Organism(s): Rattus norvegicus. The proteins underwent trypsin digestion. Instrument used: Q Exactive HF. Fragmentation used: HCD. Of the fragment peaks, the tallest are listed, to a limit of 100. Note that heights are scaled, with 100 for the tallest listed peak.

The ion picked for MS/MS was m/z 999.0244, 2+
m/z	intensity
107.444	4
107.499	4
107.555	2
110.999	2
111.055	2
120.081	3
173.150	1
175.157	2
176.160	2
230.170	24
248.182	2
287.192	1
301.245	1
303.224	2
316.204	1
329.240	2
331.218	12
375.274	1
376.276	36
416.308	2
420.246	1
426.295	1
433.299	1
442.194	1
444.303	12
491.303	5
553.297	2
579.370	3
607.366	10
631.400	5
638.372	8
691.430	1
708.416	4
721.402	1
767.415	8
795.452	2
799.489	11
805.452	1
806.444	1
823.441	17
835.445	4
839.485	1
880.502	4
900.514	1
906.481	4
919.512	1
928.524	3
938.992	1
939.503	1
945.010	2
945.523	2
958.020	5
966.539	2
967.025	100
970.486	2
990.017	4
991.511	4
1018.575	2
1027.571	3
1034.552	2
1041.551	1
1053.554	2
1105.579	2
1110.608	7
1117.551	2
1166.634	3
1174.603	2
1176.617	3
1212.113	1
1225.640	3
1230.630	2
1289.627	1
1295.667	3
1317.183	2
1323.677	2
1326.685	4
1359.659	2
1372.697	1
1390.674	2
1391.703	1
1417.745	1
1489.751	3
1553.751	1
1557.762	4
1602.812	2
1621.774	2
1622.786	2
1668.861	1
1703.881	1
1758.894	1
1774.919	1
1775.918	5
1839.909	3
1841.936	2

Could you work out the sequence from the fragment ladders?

Precursor m/z 999.0244, charge 2+, neutral mass 1996.034 Da.

The y series goes from the C-terminus, and its starting value is water plus a proton (19.018):
y1 376.276: +357.258 = K(+229.16)
y2 491.303: +115.027 = D
y3 638.372: +147.069 = F
y4 767.415: +129.043 = E
y5 880.502: +113.087 = L/I
y6 1027.571: +147.069 = F
y7 1174.603: +147.032 = M(+15.99)
y8 1289.627: +115.024 = D
y9 1390.674: +101.047 = T
y10 1553.751: +163.077 = Y
Step from the last y ion to MH+: 443.29 = tentatively L/I + T, after taking off the terminal +229.16, order unknown

Stepping through the b ions from the N-terminus, beginning from a proton (1.007):
b1 331.218: +330.211 = T with the terminal +229.16
b2 444.303: +113.085 = L/I
b3 607.366: +163.063 = Y
b4 708.416: +101.050 = T
b5 823.441: +115.025 = D
b6 970.486: +147.045 = M(+15.99)
b7 1117.551: +147.065 = F
b8 1230.630: +113.079 = L/I
b9 1359.659: +129.029 = E
b11 1621.774: +262.115 = tentatively D + F, or V + Y, order unknown
Mass difference, last b ion to MH+ minus H2O: 357.26 = K(+229.16)

The sequence assigned to this spectrum is (tmt)-TLYTDM(ox)FIEFDK(tmt), and its computed mass is 1996.027 Da. The masses do not tell L from I, so that choice is not read from the ladders.

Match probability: 99%
Assigned peaks: 120.081 is imm. F, 230.170 is whole tag, 303.224 is a1, 331.218 is b1, 376.276 is y1, 416.308 is a2, 426.295 is b2-H2O, 444.303 is b2, 491.303 is y2, 579.370 is a3, 607.366 is b3, 638.372 is y3, 708.416 is b4, 767.415 is y4, 795.452 is a5, 823.441 is b5, 880.502 is y5, 906.481 is b6-CH4SO, 967.025 is precursor-CH4SO²⁺, 970.486 is b6, 990.017 is precursor-H2O²⁺, 1027.571 is y6, 1053.554 is b7-CH4SO, 1110.608 is y7-CH4SO, 1117.551 is b7, 1166.634 is b8-CH4SO, 1174.603 is y7, 1225.640 is y8-CH4SO, 1230.630 is b8, 1289.627 is y8, 1295.667 is b9-CH4SO, 1326.685 is y9-CH4SO, 1359.659 is b9, 1390.674 is y9, 1489.751 is y10-CH4SO, 1553.751 is y10, 1557.762 is b11-CH4SO, 1621.774 is b11, 1622.786 is b11 M+1